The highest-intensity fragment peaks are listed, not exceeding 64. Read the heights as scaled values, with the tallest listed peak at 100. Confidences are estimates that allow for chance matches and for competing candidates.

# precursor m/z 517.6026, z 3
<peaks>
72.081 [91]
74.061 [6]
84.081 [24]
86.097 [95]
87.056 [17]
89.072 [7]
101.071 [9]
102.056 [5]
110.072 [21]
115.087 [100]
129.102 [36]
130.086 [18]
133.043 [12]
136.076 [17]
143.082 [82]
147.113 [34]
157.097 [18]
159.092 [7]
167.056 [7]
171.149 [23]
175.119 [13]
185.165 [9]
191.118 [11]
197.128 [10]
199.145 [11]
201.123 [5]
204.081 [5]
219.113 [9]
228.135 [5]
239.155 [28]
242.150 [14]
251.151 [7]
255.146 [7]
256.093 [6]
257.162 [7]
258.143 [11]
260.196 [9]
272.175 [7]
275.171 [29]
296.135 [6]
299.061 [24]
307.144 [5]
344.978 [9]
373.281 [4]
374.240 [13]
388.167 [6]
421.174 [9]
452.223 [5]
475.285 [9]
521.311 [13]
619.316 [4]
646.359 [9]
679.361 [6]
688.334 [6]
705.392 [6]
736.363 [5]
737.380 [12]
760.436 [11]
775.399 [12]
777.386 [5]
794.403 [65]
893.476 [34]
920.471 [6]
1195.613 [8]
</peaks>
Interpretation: (carb)-LASHLNLAMC(cam)HLK (leaning, 70%); none of these (doubtful, 30%)
Neutral mass: 1549.786 Da
Peaks accounted for:
<peaks>
72.081 [91] (?)
74.061 [6] (y1^2+)
84.081 [24] (imm. K-NH3)
86.097 [95] (imm. L/I)
87.056 [17] (imm. N)
89.072 [7] (?)
101.071 [9] (?)
102.056 [5] (?)
110.072 [21] (imm. H)
115.087 [100] (?)
129.102 [36] (a1)
130.086 [18] (y1-NH3)
133.043 [12] (imm. C(cam))
136.076 [17] (?)
143.082 [82] (?)
147.113 [34] (y1)
157.097 [18] (b1)
159.092 [7] (?)
167.056 [7] (?)
171.149 [23] (?)
175.119 [13] (?)
185.165 [9] (?)
191.118 [11] (?)
197.128 [10] (?)
199.145 [11] (?)
201.123 [5] (?)
204.081 [5] (?)
219.113 [9] (?)
228.135 [5] (b2)
239.155 [28] (?)
242.150 [14] (?)
251.151 [7] (?)
255.146 [7] (?)
256.093 [6] (?)
257.162 [7] (?)
258.143 [11] (?)
260.196 [9] (y2)
272.175 [7] (?)
275.171 [29] (?)
296.135 [6] (internal ASH)
299.061 [24] (?)
307.144 [5] (?)
344.978 [9] (?)
373.281 [4] (?)
374.240 [13] (?)
388.167 [6] (?)
421.174 [9] (?)
452.223 [5] (b4)
475.285 [9] (?)
521.311 [13] (?)
619.316 [4] (?)
646.359 [9] (?)
679.361 [6] (b6)
688.334 [6] (y5)
705.392 [6] (?)
736.363 [5] (?)
737.380 [12] (?)
760.436 [11] (?)
775.399 [12] (b7-NH3)
777.386 [5] (?)
794.403 [65] (?)
893.476 [34] (?)
920.471 [6] (?)
1195.613 [8] (?)
</peaks>

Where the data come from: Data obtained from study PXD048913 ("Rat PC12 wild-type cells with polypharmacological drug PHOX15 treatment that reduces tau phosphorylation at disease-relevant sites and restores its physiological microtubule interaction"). The specimen is from Rattus norvegicus. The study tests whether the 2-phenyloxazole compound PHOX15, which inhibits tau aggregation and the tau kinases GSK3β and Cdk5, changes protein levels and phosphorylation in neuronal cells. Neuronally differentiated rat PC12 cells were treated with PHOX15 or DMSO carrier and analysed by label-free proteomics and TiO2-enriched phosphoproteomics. Digested with trypsin. Note that the instrument was Q Exactive.